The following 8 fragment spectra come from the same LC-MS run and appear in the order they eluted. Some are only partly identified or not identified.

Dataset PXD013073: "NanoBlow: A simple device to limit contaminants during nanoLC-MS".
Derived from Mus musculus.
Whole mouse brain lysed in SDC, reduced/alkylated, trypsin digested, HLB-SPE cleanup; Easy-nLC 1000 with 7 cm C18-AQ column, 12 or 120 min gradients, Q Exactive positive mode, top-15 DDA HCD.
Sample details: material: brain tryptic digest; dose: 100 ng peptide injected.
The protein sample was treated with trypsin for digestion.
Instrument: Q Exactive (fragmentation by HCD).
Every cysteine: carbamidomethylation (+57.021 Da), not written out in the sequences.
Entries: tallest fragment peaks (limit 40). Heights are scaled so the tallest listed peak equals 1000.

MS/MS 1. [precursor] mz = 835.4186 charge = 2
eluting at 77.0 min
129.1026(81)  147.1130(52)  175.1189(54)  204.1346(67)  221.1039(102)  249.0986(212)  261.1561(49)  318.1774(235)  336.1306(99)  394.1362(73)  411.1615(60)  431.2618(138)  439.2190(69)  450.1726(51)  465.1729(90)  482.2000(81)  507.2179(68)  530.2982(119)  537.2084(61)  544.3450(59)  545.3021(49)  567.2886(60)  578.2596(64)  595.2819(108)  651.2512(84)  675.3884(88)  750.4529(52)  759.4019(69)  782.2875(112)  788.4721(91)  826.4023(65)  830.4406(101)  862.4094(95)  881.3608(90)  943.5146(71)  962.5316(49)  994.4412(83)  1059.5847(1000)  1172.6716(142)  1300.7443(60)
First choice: [Gln->pyro-Glu]-QVIDCQLADVNNLGK (98%)
Precursor error: +5.1 ppm; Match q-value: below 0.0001; Source protein: Cytosol aminopeptidase (Lap3, Q9CPY7); Residues: 441-455; Measured neutral mass: 1668.823 Da
Peak assignments: 129.1026 (y1-H2O); 147.1130 (y1); 204.1346 (y2); 431.2618 (y4); 439.2190 (b4); 545.3021 (y5); 759.4019 (y7); 826.4023 (parent-H2O²⁺); 830.4406 (y8); 943.5146 (y9)
Likely co-fragmented peptide: AANNGALPPDLSYIVR, charge 2, m/z 835.95; its peaks: 175.1189 (y1); 750.4529 (y6); 962.5316 (y8); 1059.5847 (y9); 1172.6716 (y10)

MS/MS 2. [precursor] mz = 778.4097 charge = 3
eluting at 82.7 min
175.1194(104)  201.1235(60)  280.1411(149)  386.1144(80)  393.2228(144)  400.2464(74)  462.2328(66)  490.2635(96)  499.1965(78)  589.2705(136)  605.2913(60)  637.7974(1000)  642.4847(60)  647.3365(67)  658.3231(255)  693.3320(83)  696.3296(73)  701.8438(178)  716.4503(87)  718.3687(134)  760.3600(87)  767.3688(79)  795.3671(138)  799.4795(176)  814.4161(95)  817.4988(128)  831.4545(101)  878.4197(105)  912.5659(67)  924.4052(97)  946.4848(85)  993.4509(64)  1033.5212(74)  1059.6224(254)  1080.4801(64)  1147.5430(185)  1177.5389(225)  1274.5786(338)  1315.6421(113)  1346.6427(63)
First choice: AAHLPLLTIEPPSDSSVDLSDR (99%)
Precursor error: +6.9 ppm; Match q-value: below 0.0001; Source protein: IQ motif and SEC7 domain-containing protein 2 (Iqsec2, Q5DU25); Residues: 578-599; Measured neutral mass: 2332.207 Da
Peak assignments: 175.1194 (y1); 201.1235 (int(LS)); 280.1411 (b3); 393.2228 (b4); 400.2464 (b8-H2O²⁺); 490.2635 (y4); 589.2705 (y11²⁺); 605.2913 (y5); 637.7974 (y12²⁺); 716.4503 (b7); 799.4795 (b8-H2O); 817.4988 (b8); 878.4197 (y8); 912.5659 (b9-H2O); 993.4509 (y9); 1059.6224 (b10); 1080.4801 (y10); 1177.5389 (y11); 1274.5786 (y12)

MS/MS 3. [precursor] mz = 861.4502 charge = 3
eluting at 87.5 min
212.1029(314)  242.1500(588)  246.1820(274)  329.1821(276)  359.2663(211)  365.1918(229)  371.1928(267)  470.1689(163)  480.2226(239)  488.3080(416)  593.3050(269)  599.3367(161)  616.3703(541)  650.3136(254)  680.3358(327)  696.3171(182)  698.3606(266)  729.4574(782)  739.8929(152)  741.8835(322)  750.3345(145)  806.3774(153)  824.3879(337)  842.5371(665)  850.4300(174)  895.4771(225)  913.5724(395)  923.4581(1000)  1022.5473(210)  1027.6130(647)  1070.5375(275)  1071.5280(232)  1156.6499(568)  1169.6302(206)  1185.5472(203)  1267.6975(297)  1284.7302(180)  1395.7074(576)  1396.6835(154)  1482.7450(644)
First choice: VQHDLSSGVFNNQENAIIQEIVK (99%)
Precursor error: +5.9 ppm; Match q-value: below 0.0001; Source protein: Potassium/sodium hyperpolarization-activated cyclic nucleotide-gated channel 2 (Hcn2, O88703); Residues: 647-669; Measured neutral mass: 2581.329 Da
Peak assignments: 242.1500 (int(IQ)); 246.1820 (y2); 359.2663 (y3); 365.1918 (b3); 371.1928 (int(IQE)); 480.2226 (b4); 488.3080 (y4); 593.3050 (b5); 599.3367 (y5-NH3); 616.3703 (y5); 680.3358 (b6); 729.4574 (y6); 750.3345 (b7-NH3); 806.3774 (b8-H2O); 824.3879 (b8); 842.5371 (y7); 913.5724 (y8); 923.4581 (b9); 1027.6130 (y9); 1070.5375 (b10); 1156.6499 (y10); 1267.6975 (y11-NH3); 1284.7302 (y11)

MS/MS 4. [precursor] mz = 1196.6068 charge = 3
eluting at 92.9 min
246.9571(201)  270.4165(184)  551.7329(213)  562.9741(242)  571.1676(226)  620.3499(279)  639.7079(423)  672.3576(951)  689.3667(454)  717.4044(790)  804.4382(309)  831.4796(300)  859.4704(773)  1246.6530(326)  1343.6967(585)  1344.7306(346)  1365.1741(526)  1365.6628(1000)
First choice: GIPPPPQTAPPPPPAPYYFDSGPPPTFSPPPPPGR (60%)
Measured neutral mass: 3586.799 Da
Peak assignments: 620.3499 (y6); 672.3576 (y13²⁺); 717.4044 (y7); 804.4382 (y8); 859.4704 (b9); 1246.6530 (y12); 1343.6967 (y13); 1344.7306 (b14); 1365.1741 (y26²⁺)

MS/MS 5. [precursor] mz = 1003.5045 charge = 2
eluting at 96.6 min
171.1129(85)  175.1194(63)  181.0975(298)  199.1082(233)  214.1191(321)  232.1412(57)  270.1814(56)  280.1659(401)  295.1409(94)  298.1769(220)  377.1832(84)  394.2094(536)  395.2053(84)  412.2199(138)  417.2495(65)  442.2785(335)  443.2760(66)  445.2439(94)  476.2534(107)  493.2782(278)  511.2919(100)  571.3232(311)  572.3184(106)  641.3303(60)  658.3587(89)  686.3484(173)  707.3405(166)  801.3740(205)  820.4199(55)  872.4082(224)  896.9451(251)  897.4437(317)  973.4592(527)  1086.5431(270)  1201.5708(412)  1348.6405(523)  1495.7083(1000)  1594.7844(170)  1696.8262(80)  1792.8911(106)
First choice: VNPTVFFDITADDEPLGR (99%)
Precursor error: +7.6 ppm; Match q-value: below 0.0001; Source protein: Peptidyl-prolyl cis-trans isomerase A (Ppia, P17742); Residues: 2-19; Measured neutral mass: 2004.994 Da
Peak assignments: 171.1129 (int(LG)); 175.1194 (y1); 181.0975 (int(PT-H2O)); 199.1082 (int(PT)); 214.1191 (b2); 232.1412 (y2); 280.1659 (int(PTV-H2O)); 298.1769 (int(PTV)); 394.2094 (b4-H2O); 412.2199 (b4); 442.2785 (y4); 445.2439 (int(PTVF)); 493.2782 (b5-H2O); 511.2919 (b5); 571.3232 (y5); 641.3303 (b6-NH3); 658.3587 (b6); 686.3484 (y6); 707.3405 (int(PTVFFD)); 801.3740 (y7); 872.4082 (y8); 896.9451 (y16²⁺); 897.4437 (y16²⁺+i); 973.4592 (y9); 1086.5431 (y10); 1201.5708 (y11); 1348.6405 (y12); 1495.7083 (y13); 1594.7844 (y14); 1792.8911 (y16)

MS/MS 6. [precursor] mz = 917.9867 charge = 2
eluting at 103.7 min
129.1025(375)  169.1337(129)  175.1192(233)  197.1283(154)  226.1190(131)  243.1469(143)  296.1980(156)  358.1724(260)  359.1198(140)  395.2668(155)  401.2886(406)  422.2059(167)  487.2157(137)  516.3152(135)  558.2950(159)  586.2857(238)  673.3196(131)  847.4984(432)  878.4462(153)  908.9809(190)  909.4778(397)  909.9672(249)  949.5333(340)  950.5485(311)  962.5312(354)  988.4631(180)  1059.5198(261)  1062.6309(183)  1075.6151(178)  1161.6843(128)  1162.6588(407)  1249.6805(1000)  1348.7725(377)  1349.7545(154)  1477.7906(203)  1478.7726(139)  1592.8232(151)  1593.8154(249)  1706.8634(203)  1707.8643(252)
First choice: KNDEVSSLDAFLDLIR (99%)
Precursor error: +6.3 ppm; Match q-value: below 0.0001; Source protein: Excitatory amino acid transporter 2 (Slc1a2, P43006); Residues: 158-173; Measured neutral mass: 1833.959 Da
Peak assignments: 175.1192 (y1); 226.1190 (b2-NH3); 243.1469 (b2); 358.1724 (b3); 359.1198 (int(NDE)); 401.2886 (y3); 487.2157 (b4); 516.3152 (y4); 586.2857 (b5); 673.3196 (b6); 847.4984 (y7); 908.9809 (parent-H2O²⁺); 909.4778 (parent-NH3²⁺); 962.5312 (y8); 988.4631 (b9); 1075.6151 (y9); 1162.6588 (y10); 1249.6805 (y11); 1477.7906 (y13); 1592.8232 (y14); 1593.8154 (y14+i); 1706.8634 (y15); 1707.8643 (y15+i)

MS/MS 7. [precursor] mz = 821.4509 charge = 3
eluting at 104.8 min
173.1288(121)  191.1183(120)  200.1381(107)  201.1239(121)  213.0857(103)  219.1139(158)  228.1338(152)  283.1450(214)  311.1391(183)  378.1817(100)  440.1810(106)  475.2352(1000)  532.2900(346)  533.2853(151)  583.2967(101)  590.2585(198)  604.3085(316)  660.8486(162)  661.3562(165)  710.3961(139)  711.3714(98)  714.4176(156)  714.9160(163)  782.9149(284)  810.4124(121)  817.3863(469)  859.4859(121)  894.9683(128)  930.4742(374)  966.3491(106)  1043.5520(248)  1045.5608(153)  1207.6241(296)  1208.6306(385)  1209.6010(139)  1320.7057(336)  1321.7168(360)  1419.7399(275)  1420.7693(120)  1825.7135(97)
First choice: FALNHPELVEGLVLINIDPCAK (90%)
Precursor error: +10.9 ppm; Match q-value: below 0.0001; Source protein: Protein NDRG3 (Ndrg3, Q9QYF9); Residues: 147-168; Measured neutral mass: 2461.331 Da
Peak assignments: 191.1183 (a2); 200.1381 (y2-H2O); 201.1239 (y2-NH3); 213.0857 (int(DP)); 219.1139 (b2); 228.1338 (int(LN)); 283.1450 (b5-H2O²⁺); 378.1817 (y3); 475.2352 (y4); 583.2967 (b5); 590.2585 (y5); 604.3085 (b11²⁺); 660.8486 (b12²⁺); 661.3562 (b12²⁺+i); 710.3961 (b13²⁺); 817.3863 (y7); 930.4742 (y8); 1043.5520 (y9); 1207.6241 (b11); 1208.6306 (b11+i); 1320.7057 (b12); 1321.7168 (b12+i); 1419.7399 (b13)

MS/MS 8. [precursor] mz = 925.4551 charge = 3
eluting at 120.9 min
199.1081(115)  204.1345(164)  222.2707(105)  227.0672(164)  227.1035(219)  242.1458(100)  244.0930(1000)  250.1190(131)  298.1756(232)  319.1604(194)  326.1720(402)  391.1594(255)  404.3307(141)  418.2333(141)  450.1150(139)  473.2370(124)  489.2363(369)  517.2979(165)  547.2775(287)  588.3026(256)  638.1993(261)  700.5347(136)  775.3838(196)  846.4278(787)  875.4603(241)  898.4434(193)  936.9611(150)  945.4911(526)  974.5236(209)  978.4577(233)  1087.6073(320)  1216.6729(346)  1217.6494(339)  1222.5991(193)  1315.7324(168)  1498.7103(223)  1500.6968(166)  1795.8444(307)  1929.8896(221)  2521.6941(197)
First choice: DQFPEVYVPTVFENYVADIEVDGK selected as M+1 (90%)
Measured neutral mass: 2773.343 Da (M+1 peak)
Peak assignments: 199.1081 (int(PT)); 204.1345 (y2); 227.0672 (b2-NH3); 227.1035 (int(PE)); 244.0930 (b2); 298.1756 (int(VPT)); 319.1604 (y3); 326.1720 (int(PEV)); 391.1594 (b3); 418.2333 (y4); 473.2370 (int(FPEV)); 489.2363 (int(PEVY)); 547.2775 (y5); 588.3026 (int(PEVYV)); 775.3838 (y7); 846.4278 (y8); 898.4434 (y16²⁺); 945.4911 (y9); 978.4577 (b8); 1222.5991 (y11); 1498.7103 (y13)